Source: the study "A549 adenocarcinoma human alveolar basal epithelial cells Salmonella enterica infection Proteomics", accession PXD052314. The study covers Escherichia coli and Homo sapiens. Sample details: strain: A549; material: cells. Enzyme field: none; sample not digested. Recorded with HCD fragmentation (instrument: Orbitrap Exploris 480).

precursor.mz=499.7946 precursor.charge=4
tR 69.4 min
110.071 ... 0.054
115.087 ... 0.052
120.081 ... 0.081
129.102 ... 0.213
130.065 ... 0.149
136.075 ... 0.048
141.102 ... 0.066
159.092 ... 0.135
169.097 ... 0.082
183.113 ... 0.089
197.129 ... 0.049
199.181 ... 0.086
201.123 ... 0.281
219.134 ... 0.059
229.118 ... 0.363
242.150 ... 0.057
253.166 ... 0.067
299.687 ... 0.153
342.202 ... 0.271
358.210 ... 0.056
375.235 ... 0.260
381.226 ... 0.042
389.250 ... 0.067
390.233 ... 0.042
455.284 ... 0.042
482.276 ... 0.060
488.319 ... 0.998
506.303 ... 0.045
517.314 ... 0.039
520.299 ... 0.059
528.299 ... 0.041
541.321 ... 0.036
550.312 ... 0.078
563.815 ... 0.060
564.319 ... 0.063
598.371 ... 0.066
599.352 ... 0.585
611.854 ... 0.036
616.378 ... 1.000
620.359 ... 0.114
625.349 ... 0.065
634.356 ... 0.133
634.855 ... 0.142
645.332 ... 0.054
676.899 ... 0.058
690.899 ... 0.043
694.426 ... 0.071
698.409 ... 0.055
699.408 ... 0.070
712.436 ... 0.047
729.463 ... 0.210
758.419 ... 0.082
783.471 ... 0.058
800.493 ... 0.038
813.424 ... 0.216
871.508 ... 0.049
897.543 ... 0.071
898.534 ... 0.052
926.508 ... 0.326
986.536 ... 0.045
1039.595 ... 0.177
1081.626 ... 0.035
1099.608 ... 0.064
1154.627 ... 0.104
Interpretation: LDILKDKWSPALQIRTV
Match confidence: confident
Theoretical neutral mass: 1995.1517 Da
Mass error: -1.2 ppm
Intensity explained: 66%
Bonds covered: 11 of 16
Precursor neutral mass: 1995.149 Da
Residues the ladder does not order: L1-D2, K5-D6, K7-S9, T16-V17
Explained peaks: int. PA-CO (141.10), immonium W (159.09), int. PA (169.10), a2 (201.12), y2 (219.13), b2 (229.12), int. LQ (242.15), y5-H2O(2+) (299.69), b3 (342.20), y3-NH3 (358.21), y3 (375.24), b4 (455.28), y4 (488.32), b14(3+) (541.32), b9(2+) (550.31), y5-H2O (598.37), y5-NH3 (599.35), y5 (616.38), b11-H2O(2+) (625.35), b11(2+) (634.36), b11(2+)+i (634.86), b12(2+) (690.90), b6 (698.41), y6-NH3 (712.44), y6 (729.46), y7-NH3 (783.47), y7 (800.49), y8 (897.54), b9 (1099.61)